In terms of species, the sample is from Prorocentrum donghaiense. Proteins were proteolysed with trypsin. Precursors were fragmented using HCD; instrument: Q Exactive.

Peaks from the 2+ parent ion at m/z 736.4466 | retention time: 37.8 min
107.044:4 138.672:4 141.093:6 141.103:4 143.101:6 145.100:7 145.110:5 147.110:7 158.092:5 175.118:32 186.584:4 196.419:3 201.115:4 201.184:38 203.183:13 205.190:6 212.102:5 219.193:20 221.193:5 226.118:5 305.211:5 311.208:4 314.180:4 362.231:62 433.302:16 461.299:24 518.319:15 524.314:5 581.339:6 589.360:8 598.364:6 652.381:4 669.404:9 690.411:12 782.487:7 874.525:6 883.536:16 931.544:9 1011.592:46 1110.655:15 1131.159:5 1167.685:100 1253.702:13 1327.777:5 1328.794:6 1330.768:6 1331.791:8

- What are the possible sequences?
  (itraq8)-GVGATIAGPLGVR, probability 0.99

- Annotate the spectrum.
  175.12 [y1]; 598.36 [y6]; 669.40 [y7]; 782.49 [y8]; 883.54 [y9]; 1011.59 [y11]; 1110.66 [y12]; 362.23 [b1]; 461.30 [b2]; 518.32 [b3]; 589.36 [b4]; 690.41 [b5]; 874.53 [b7]; 931.54 [b8]; 158.09 [y1-NH3]; 314.18 [y3-NH3]; 524.31 [y5-NH3]; 581.34 [y6-NH3]; 652.38 [y7-NH3]; 433.30 [a2]; 226.12 [int(AGP)]; 305.21 [cleaved tag]